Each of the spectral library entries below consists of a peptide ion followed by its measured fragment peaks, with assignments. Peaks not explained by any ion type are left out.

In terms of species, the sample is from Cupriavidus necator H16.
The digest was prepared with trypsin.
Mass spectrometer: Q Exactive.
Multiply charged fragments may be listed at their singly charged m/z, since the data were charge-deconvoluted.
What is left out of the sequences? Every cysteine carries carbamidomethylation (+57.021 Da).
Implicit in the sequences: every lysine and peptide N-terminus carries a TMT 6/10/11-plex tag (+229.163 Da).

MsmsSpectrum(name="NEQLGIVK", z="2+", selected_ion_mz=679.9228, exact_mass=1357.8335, productMz=[1358.850, 230.172, 376.278, 601.316, 645.452, 475.347, 771.422, 884.507, 473.258, 344.215, 671.413, 983.574, 758.536, 714.403, 445.264, 573.322, 856.514, 886.593, 316.220, 101.072, 1015.647, 588.431], intensity=[100, 48, 25, 13, 11, 11, 10, 9, 9, 8, 5, 5, 5, 5, 4, 3, 3, 3, 2, 2, 2, 2], label=["prec", "tag ion", "y1", "b3", "y4", "y2", "b5", "b6", "b2", "b1", "prec-NH3++", "b7", "y5", "b4", "a2", "a3", "a6", "y6", "a1", "immonium Q", "y7", "y3"])
Confidence: 99%

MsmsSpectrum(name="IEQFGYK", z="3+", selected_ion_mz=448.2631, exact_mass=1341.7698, productMz=[120.082, 376.277, 230.171, 136.076, 472.298, 600.357, 343.256, 596.362, 539.341, 315.261, 101.072, 102.056, 444.302, 804.444, 743.431, 359.246], intensity=[100, 47, 37, 26, 22, 19, 17, 17, 12, 8, 5, 4, 4, 2, 2, 2], label=["immonium F", "y1", "tag ion", "immonium Y", "b2", "b3", "b1", "y3", "y2", "a1", "immonium Q", "immonium E", "a2", "b5", "y4", "y1-NH3"])
Confidence: 99%

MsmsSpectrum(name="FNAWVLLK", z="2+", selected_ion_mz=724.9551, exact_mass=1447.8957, productMz=[1448.909, 230.172, 120.082, 376.278, 748.401, 847.468, 602.446, 489.361, 562.320, 491.283, 960.553, 534.326, 159.093, 701.515, 377.242, 720.405, 349.246, 887.593, 1072.670], intensity=[100, 88, 63, 55, 25, 24, 22, 21, 20, 19, 12, 12, 11, 10, 10, 8, 7, 7, 5], label=["prec", "tag ion", "immonium F", "y1", "b4", "b5", "y3", "y2", "b3", "b2", "b6", "a3", "immonium W", "y4", "b1", "a4", "a1", "y5", "y7"])
Confidence: 99%

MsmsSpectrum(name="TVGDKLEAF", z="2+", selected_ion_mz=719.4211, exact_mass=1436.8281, productMz=[1437.839, 230.171, 1201.723, 602.337, 331.220, 836.510, 1173.730, 1272.758, 1044.687, 1072.682, 1008.558, 120.081, 959.598, 430.288, 1244.764, 1107.626, 303.224, 402.293, 102.056, 487.310], intensity=[100, 53, 22, 16, 12, 10, 9, 8, 7, 7, 7, 6, 6, 5, 4, 4, 4, 3, 3, 2], label=["prec", "tag ion", "b7", "b4", "b1", "y5", "a7", "b8", "a6", "b6", "y7", "immonium F", "b5", "b2", "a8", "y8", "a1", "a2", "immonium E", "b3"])
Confidence: 99%